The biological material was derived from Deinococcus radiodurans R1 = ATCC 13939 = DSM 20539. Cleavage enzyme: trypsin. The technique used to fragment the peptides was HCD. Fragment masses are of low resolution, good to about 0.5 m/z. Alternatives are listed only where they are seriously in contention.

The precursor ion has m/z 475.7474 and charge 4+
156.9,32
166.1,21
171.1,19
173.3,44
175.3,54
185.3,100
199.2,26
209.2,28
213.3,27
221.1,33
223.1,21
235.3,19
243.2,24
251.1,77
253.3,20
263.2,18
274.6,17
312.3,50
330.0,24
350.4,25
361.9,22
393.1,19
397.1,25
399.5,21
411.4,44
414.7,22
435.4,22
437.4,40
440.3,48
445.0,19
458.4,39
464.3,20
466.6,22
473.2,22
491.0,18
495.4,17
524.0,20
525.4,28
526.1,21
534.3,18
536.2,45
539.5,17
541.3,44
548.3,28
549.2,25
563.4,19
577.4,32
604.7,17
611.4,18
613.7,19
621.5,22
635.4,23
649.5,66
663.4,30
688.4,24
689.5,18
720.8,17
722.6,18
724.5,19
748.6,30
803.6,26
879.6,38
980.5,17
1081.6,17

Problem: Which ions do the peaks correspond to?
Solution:
y_1 +R: 175.3
y_2 +H: 312.3
y_2++: 156.9
y_3 +V: 411.4
y_4 +H: 548.3
y_5 +D: 663.4
y_7 +SE: 879.6
y_7++: 440.3
y_8 +T: 980.5
y_8++: 491.0
y_9 +T: 1081.6
y_9++: 541.3
b_2 +LV: 213.3
b_5 +IHA: 534.3
b_6 +D: 649.5
b_7 +V: 748.6
a_2: 185.3
a_4: 435.4
a_6: 621.5

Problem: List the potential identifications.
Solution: LVIHADVATTSEDHVHR
Confidence: 99%

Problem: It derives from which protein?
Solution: RNA helicase (DR_0335, Q9RXH8), residues 360 to 376.